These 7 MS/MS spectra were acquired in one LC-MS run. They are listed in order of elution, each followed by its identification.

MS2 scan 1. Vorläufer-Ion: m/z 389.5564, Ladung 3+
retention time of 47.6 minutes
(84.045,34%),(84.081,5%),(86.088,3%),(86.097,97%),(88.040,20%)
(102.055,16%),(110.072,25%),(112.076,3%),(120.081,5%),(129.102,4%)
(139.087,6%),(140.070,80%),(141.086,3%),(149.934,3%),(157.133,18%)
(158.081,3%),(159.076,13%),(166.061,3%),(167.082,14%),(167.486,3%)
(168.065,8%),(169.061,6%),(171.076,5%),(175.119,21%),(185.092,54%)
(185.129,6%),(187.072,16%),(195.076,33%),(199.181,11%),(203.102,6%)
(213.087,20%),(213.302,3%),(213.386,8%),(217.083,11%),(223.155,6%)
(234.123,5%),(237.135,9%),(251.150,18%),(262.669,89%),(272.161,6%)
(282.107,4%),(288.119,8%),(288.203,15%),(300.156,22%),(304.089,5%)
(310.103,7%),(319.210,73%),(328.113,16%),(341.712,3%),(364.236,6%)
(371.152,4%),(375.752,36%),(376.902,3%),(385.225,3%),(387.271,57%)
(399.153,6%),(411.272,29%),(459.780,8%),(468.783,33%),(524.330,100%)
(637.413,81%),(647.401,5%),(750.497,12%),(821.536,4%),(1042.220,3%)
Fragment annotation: y4 = 524.330, immonium L/I = 86.097, y4²⁺ = 262.669, y5 = 637.413, y5²⁺ = 319.210, y3 = 387.271, y6²⁺ = 375.752, immonium E-H2O = 84.045, y8²⁺ = 468.783, y7²⁺ = 411.272, immonium H = 110.072, int DAI = 300.156, y1 = 175.119, immonium D = 88.040, b2-H2O = 213.087, int AI-CO = 157.133, int LH = 251.150, int DA = 187.072, b3-H2O = 328.113, a1 = 102.055, y2 = 288.203, int DA-CO = 159.076, y6 = 750.497, int TD = 217.083, int HV = 237.135, int TDA = 288.119, y8-H2O²⁺ = 459.780, int LH-CO = 223.155, b4-H2O = 399.153, int ILH = 364.236, int AI = 185.129, a2 = 203.102, y7 = 821.536
Match: ETDAILHVLR
Match confidence: high, 99%
Mods: none

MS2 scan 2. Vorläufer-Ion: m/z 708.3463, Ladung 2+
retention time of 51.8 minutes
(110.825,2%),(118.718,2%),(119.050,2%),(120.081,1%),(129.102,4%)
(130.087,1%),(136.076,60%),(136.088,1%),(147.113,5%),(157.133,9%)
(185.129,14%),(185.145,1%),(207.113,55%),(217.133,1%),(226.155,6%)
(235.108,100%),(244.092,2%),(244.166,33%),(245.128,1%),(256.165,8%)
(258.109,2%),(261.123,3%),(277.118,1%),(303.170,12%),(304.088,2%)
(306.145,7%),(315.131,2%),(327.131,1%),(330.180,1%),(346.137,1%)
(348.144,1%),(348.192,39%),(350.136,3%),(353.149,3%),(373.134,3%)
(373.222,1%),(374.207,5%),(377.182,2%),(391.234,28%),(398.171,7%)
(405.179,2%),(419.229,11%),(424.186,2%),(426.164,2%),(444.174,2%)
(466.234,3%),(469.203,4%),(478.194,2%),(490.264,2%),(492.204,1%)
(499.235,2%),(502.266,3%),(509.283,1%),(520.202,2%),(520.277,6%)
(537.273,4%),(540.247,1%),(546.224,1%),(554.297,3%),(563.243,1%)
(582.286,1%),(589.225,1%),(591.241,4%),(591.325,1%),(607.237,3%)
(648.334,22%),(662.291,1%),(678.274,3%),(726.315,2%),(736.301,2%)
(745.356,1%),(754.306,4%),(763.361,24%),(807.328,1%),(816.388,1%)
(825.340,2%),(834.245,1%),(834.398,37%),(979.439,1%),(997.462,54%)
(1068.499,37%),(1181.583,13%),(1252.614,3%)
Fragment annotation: b2 = 235.108, immonium Y = 136.076, a2 = 207.113, y9 = 997.462, b3 = 348.192, y10 = 1068.499, y8 = 834.398, y2 = 244.166, y3 = 391.234, y7 = 763.361, y6 = 648.334, int AL = 185.129, y11 = 1181.583, b4 = 419.229, int AL-CO = 157.133, int ALA = 256.165, int AYA = 306.145, y4 = 520.277, y2-H2O = 226.155, y1 = 147.113, y3-NH3 = 374.207, y1-H2O = 129.102, int DGAE = 373.134, int YAD = 350.136, y4-H2O = 502.266, y12 = 1252.614, a5 = 554.297, y9²⁺ = 499.235, int GAE = 258.109, int ADGA = 315.131, int GAEF = 405.179, int ADG = 244.092, int EF = 277.118, b3-H2O = 330.180, y7-H2O = 745.356, y8-H2O = 816.388, immonium F = 120.081, y1-NH3 = 130.087, y3-H2O = 373.222, int FP = 245.128, int FP-CO = 217.133, b5 = 582.286
Match: YALAYADGAEFPK
Match confidence: high, 99%
Mods: none

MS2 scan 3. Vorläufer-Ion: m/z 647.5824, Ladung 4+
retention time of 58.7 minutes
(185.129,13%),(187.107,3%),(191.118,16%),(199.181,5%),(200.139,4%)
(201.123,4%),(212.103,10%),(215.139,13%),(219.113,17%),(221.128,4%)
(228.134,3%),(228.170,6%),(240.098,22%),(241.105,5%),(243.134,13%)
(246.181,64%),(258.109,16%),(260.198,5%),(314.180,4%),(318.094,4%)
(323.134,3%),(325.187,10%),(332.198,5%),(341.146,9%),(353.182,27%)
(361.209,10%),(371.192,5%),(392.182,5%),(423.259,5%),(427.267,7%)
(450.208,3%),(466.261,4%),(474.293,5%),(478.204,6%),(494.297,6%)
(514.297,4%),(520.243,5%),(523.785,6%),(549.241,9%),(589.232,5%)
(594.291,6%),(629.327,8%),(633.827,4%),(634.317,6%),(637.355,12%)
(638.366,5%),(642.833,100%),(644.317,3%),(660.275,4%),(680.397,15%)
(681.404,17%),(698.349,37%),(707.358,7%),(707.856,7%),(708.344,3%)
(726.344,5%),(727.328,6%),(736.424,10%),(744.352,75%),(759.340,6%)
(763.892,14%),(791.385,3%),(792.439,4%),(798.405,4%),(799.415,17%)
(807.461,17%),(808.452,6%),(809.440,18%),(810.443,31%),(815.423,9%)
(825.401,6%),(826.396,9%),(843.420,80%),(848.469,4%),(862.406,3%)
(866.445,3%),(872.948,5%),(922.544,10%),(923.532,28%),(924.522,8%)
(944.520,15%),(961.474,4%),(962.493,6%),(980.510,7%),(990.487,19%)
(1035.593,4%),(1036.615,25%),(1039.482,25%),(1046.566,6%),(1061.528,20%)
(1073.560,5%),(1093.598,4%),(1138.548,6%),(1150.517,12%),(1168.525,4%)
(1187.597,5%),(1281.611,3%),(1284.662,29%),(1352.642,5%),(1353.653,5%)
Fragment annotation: y11²⁺ = 642.833, b8 = 843.420, b7 = 744.352, y2 = 246.181, y12-H2O²⁺ = 698.349, y11 = 1284.662, b10 = 1061.528, b9 = 990.487, int FA = 219.113, y7 = 807.461, y14²⁺ = 799.415, int FA-CO = 191.118, y8 = 944.520, y13²⁺ = 763.892, int AI = 185.129, int IE = 243.134, int IE-CO = 215.139, y5 = 637.355, y6 = 736.424, int PN = 212.103, y3 = 361.209, int EPN = 341.146, int PNEHA = 549.241, a8 = 815.423, b8-NH3 = 826.396, b6 = 629.327, y12²⁺ M+1 = 707.856, y12²⁺ = 707.358, b4 = 427.267, b8-H2O = 825.401, b7-NH3 = 727.328, a9 = 962.493, y11-NH3²⁺ = 634.317, y2-H2O = 228.170, int PNEH = 478.204, b16³⁺ = 594.291, int YLD = 392.182, y9 = 1073.560, b7-H2O = 726.344, y15²⁺ = 872.948, y4 = 474.293, y10 = 1187.597, int FAI = 332.198, int LS = 201.123, int SDD = 318.094, b2 = 200.139, b3 = 314.180, y11-H2O²⁺ = 633.827, b5 = 514.297, int EPN-H2O = 323.134, int NL = 228.134
Match: KANLSDDVFAIEPNEHAVYLDVK
Match confidence: high, 99%
Mods: none

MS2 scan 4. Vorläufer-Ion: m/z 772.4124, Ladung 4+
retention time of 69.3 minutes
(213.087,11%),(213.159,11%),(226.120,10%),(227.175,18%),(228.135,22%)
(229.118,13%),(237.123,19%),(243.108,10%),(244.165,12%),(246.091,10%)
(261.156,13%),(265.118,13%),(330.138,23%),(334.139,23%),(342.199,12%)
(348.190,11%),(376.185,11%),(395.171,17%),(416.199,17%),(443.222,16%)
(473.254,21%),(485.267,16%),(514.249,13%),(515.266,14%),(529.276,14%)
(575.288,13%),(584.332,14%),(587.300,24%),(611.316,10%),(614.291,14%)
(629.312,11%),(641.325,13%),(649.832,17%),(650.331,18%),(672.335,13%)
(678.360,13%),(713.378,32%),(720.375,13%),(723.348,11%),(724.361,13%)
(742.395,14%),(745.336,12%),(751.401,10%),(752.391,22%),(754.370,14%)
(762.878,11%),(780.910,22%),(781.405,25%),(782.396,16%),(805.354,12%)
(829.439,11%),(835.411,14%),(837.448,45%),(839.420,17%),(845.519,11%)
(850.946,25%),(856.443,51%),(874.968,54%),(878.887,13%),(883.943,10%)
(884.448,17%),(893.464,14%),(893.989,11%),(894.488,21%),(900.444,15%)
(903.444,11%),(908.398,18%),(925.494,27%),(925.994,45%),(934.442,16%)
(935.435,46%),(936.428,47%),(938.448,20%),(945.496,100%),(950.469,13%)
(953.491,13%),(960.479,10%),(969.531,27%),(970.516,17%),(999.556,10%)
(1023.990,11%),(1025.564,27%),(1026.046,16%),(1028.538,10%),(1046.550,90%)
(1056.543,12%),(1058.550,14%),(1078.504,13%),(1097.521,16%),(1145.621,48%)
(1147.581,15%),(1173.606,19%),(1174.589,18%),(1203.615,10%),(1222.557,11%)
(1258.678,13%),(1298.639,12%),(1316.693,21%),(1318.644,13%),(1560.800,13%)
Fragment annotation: y9 = 945.496, y10 = 1046.550, y11 = 1145.621, b6 = 713.378, int SNQ = 330.138, b2 = 228.135, y9²⁺ = 473.254, b4 = 485.267, int ISNQ = 443.222, y17-NH3²⁺ = 893.464, y10-NH3²⁺ = 515.266, b5 = 584.332, y7 = 720.375, y13-NH3²⁺ = 678.360, y12 = 1258.678, b6-H2O²⁺ = 348.190, y14-H2O²⁺ = 751.401, y10-H2O = 1028.538
Match: NLKEVEEISNQIIGM(+15.99)NLVTPQTSAEGKK
Match confidence: fairly high, 90%
Mods: oxidation on M15

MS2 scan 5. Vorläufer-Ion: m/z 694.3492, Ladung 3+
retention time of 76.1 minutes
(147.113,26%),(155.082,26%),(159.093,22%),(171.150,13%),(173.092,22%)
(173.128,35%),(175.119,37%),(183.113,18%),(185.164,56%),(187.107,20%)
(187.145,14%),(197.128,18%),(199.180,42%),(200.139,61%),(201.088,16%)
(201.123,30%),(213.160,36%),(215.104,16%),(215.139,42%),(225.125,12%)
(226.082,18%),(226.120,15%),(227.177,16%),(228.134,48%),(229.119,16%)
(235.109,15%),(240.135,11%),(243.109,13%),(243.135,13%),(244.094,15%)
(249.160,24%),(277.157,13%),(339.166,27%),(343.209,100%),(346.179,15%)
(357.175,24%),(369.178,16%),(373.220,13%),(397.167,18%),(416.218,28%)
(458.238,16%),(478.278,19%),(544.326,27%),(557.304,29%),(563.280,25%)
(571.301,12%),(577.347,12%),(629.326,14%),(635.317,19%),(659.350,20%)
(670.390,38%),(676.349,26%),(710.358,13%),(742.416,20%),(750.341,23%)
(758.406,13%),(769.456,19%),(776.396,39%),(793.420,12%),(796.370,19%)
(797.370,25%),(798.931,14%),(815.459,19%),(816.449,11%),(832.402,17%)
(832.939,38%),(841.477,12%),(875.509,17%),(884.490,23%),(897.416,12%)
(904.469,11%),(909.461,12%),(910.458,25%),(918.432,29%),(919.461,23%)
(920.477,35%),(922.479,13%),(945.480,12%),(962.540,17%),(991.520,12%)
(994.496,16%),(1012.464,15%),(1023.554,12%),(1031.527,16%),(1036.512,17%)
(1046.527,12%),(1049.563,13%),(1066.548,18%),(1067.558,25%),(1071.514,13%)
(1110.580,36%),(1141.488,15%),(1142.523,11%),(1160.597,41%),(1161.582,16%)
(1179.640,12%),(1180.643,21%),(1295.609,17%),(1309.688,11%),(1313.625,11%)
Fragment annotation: y1 = 175.119, y6 = 750.341, b7 = 742.416, y5 = 635.317, y9 = 1141.488, b6 = 629.326, y3 = 373.220, y7 = 897.416, b8 = 841.477
Match: SKDNAIIVVEDFDFDTPR
Match confidence: fairly high, 90%
Mods: none
Probably mixed in: ELNEEQRLWDVLVDPAR (3+, m/z 694.69): b2 = 243.135, y3 = 343.209, b3 = 357.175, y4 = 458.238, y5 = 557.304, y6 = 670.390, y7 = 769.456, y8 = 884.490

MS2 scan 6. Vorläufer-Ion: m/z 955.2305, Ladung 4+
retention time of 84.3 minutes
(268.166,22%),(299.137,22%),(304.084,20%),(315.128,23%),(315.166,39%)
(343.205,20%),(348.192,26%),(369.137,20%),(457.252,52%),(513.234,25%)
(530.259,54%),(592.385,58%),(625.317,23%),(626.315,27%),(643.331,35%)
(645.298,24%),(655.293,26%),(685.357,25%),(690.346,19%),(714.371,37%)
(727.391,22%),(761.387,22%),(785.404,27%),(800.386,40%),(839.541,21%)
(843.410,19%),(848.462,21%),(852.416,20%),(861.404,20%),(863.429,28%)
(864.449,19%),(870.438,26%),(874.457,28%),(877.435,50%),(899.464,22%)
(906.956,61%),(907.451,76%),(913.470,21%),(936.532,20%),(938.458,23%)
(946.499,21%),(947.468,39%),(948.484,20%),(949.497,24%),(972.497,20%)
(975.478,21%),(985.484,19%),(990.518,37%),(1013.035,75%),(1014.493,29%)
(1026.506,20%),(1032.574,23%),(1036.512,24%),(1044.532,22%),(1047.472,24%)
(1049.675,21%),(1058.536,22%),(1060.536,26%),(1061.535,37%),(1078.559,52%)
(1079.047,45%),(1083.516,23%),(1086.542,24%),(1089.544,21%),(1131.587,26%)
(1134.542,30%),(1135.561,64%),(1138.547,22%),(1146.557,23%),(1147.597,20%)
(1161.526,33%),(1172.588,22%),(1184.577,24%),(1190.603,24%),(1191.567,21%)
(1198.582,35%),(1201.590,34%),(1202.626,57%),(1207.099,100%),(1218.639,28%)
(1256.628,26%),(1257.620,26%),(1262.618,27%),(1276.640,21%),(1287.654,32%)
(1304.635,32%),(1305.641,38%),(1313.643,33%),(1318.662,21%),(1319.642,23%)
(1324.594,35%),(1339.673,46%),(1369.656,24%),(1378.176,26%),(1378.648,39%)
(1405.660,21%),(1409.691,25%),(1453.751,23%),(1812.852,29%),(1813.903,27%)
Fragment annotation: y17²⁺ M+1 = 907.451, y19²⁺ = 1013.035, y17²⁺ = 906.956, y5 = 592.385, b6 = 530.259, b9 = 877.435, y12 = 1339.673, y18-H2O²⁺ = 947.468, int LSN = 315.166, y24-H2O²⁺ = 1305.641, b8 = 714.371, b10 = 990.518, b7 = 643.331, b13 = 1304.635, y21-H2O²⁺ = 1134.542, y17 = 1812.852, y16²⁺ = 863.429, b7-NH3 = 626.315, int LAY = 348.192, y23²⁺ = 1257.620, b6-NH3 = 513.234, y20²⁺ = 1086.542, b12 = 1190.603, int AEN = 315.128, b7-H2O = 625.317, b4-H2O = 299.137, b11-NH3 = 1044.532, b12-H2O = 1172.588, a13 = 1276.640, y26-H2O²⁺ = 1405.660, b10-H2O = 972.497, y8 = 936.532
Match: AASSNVLAYLAENVENM(+15.99)IVSSADLSNSDKTDGFLKK
Match confidence: fairly high, 85%
Alternative assignments: none of these, very low, 15%
Mods: oxidation on M17

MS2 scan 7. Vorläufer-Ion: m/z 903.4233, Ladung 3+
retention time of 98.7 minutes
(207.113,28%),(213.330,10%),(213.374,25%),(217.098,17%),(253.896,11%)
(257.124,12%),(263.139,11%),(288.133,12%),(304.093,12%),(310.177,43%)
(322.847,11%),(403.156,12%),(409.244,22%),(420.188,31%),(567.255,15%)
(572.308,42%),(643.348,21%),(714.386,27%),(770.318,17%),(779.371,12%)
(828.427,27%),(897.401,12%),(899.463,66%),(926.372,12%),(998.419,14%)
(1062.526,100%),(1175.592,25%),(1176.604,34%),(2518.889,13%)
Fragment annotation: y9 = 1062.526, y8 = 899.463, y2 = 310.177, y4 = 572.308, b4 = 420.188, a2 = 207.113, y7 = 828.427, y6 = 714.386, y3 = 409.244, y5 = 643.348, b7-NH3 = 770.318, b2-H2O = 217.098, b5 = 567.255, b9-NH3 = 998.419, int ANA = 257.124, b3-H2O = 288.133, b4-NH3 = 403.156, int YV = 263.139
Match: FSANFGYDLSENTSLYANAAYVYK
Match confidence: fairly high, 90%
Mods: none

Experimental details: The specimen is from Maribacter sp. MAR_2009_72. Cells pelleted, bead-beating lysis, short SDS-PAGE run, in-gel trypsin digestion, C18 desalting; EASY-nLC 1200 with self-packed C18 column, 85 min gradient, Q Exactive HF data-dependent top 15 acquisition, label-free quantification. The sample: strain: MAR_2009_72 (DSM 29384); material: cells; medium: HaHa_100V with 0.3 g/L casamino acids; treatment: galactose; dose: 2 g/L; time: harvest at OD600 0.25. Digestion protease: trypsin. Spectra were recorded on Q Exactive HF using HCD fragmentation.